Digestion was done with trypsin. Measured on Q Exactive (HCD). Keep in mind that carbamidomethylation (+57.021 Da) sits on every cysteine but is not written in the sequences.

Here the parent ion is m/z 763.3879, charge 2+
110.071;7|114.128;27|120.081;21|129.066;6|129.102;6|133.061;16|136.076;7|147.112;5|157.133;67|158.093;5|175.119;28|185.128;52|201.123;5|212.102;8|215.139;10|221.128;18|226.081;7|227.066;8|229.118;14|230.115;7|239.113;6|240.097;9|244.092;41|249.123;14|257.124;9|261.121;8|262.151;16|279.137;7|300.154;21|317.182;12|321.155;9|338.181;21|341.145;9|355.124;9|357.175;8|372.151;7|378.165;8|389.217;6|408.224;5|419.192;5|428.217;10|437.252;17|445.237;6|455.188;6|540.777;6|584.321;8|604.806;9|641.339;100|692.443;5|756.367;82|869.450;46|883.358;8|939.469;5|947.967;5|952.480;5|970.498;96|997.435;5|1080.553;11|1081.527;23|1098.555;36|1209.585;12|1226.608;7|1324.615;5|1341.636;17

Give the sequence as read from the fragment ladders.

The precursor, m/z 763.3879 with charge state 2+, has neutral mass 1524.761 Da.

The y series is read from the C-terminus and starts from water plus a proton (19.018):
y1 175.119: +156.101 = R
y2 338.181: +163.062 = Y
y3 437.252: +99.071 = V
y4 584.321: +147.069 = F
y5 641.339: +57.018 = G
y6 756.367: +115.028 = D
y7 869.450: +113.083 = L/I
y8 970.498: +101.048 = T
y9 1098.555: +128.057 = Q
y10 1226.608: +128.053 = Q
y11 1341.636: +115.028 = D
Intact peptide (MH+) less the final y ion: 184.13 = a gap that could be A + L/I

Reading the b ions from the N-terminus, with a proton (1.007) as the start:
b2 185.128: +184.121 = a gap that could be A + L/I
b3 300.154: +115.026 = D
b4 428.217: +128.063 = Q

These singly charged ions give only part of the sequence: <184.121>DQQTLDGFVYR. I and L are not distinguished.

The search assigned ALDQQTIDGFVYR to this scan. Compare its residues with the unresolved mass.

AL weighs 184.121, for the gap of 184.121.
Peptide mass: 1524.757 Da (calculated).

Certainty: near certain
Peaks accounted for: 641.339 is y5; 970.498 is y8; 756.367 is y6; 157.133 is a2; 185.128 is b2; 869.450 is y7; 244.092 is internal-DQ; 1098.555 is y9; 175.119 is y1; 1081.527 is y9-NH3; 338.181 is y2; 120.081 is imm F; 300.154 is b3; 1341.636 is y11; 437.252 is y3; 229.118 is internal-LD; 1209.585 is y10-NH3; 1080.553 is y9-H2O; 428.217 is b4; 215.139 is internal-TI; 257.124 is internal-QQ; 604.806 is y10-H2O++; 321.155 is y2-NH3; 357.175 is internal-LDQ; 584.321 is y4; 212.102 is internal-QT-H2O; 372.151 is internal-DQQ; 1226.608 is y10; 136.076 is imm Y; 230.115 is internal-QT; 540.777 is y9-H2O++; 158.093 is y1-NH3; 1324.615 is y11-NH3; 419.192 is internal-DGFV; 201.123 is internal-LD-CO; 952.480 is y8-H2O